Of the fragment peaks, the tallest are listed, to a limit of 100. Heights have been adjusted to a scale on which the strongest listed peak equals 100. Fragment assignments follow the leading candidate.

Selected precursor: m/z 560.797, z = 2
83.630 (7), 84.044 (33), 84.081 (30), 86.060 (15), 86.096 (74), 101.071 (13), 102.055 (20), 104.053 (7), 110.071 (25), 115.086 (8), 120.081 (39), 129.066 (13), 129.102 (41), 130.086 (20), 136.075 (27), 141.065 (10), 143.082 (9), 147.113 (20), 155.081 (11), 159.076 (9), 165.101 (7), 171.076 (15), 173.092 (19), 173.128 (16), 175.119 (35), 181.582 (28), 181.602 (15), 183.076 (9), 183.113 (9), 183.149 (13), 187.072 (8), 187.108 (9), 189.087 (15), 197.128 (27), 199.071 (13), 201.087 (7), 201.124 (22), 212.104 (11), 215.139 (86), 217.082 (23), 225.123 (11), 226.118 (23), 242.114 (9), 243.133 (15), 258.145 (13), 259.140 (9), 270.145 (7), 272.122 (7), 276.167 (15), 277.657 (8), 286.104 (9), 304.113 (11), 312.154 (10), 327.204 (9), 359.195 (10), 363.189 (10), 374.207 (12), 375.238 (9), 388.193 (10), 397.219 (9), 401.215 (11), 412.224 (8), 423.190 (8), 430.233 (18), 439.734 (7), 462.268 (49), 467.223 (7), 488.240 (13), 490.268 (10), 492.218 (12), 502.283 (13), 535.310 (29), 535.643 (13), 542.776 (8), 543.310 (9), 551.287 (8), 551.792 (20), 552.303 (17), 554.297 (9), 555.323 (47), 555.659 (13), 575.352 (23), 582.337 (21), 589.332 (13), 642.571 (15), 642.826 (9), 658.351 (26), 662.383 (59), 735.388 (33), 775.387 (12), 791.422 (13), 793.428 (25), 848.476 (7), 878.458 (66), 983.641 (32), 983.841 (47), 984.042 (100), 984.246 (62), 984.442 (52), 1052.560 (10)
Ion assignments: 175.119 = y1, 276.167 = y2, 375.238 = y3, 462.268 = y4, 575.352 = y5, 662.383 = y6, 791.422 = y7, 878.458 = y8, 439.734 = y8^2, 243.133 = b2, 259.140 = y2-17, 225.123 = b2-18, 312.154 = b3-18, 102.055 = a1, 215.139 = a2, 551.792 = precursor-18^2, 286.104 = int SES-18, 304.113 = int SES, 84.044 = immonium E-18, 86.096 = immonium L/I
Top hit: EISESLSVTR
Match confidence: high
Formula: C46H81N13O19 | Explained intensity: 29% | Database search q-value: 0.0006 | Protein: Collagen alpha-1(XXVIII) chain (COL28A1, Q2UY09) | Position in protein: 1018-1027 | Species: Homo sapiens | Precursor neutral mass: 1119.579 Da | Order not shown by the fragments: E1-I2

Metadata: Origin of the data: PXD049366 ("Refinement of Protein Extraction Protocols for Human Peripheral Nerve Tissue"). The sample analysed here came from Homo sapiens. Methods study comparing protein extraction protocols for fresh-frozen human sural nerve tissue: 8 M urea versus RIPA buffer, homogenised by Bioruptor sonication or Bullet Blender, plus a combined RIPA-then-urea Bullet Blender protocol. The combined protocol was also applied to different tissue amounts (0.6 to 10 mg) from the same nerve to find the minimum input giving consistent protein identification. Tissue lysed in 8 M urea and/or RIPA buffer (Bioruptor or Bullet Blender), reduced with DTT, alkylated with IAA, ethanol precipitated, Lys-C/trypsin digested; nanoLC C18 on Orbitrap Eclipse, positive DDA, HCD. Sample conditions: material: sural nerve tissue, fresh frozen; extract: RIPA buffer then 8 M urea, Bullet Blender; dose: 10000 µg tissue. The peptides result from digestion with trypsin. Acquisition details: instrument Orbitrap Eclipse, fragmentation HCD.